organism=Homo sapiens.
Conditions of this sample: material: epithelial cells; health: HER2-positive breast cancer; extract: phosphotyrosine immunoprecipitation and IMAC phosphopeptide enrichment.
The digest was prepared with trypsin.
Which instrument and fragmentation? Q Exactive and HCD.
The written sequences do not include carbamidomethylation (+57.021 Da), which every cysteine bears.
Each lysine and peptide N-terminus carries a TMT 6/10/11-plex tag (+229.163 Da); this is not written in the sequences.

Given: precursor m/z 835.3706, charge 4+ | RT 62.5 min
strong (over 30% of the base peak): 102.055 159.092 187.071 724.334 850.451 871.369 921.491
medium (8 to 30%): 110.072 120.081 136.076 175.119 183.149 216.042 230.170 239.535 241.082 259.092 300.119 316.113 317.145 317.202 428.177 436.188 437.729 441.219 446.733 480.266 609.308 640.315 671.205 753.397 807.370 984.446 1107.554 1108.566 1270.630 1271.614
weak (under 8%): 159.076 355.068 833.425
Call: SYEDM[+15.9949]IGEEVPSDQY[+79.9663]YWAPLAQHER (prob. 70%) or SYEDM[+15.9949]IGEEVPS[+79.9663]DQYYWAPLAQHER (prob. 25%)
Localization is not certain.
Measured neutral mass: 3337.453 Da
Labelled peaks, taking the likeliest candidate:
724.334	b_4
850.451	y_7
871.369	b_5
159.092	imm W
187.071	int(GE)
102.055	imm E
921.491	y_8
230.170	cleaved tag
175.119	y_1
316.113	int(GEE)
807.370	b_5-CH4SO
640.315	y_5
671.205	int(PSDQY[+79.9663])
428.177	int(PSDQ)
480.266	b_2
609.308	b_3
136.076	imm Y
216.042	imm Y(ph)
300.119	int(PSD)
441.219	y_3
241.082	int(EE-H2O)
753.397	y_6
317.202	b_1
259.092	int(EE)
110.072	imm H
984.446	b_6
1270.630	y_10
833.425	y_7-NH3
159.076	int(GE-CO)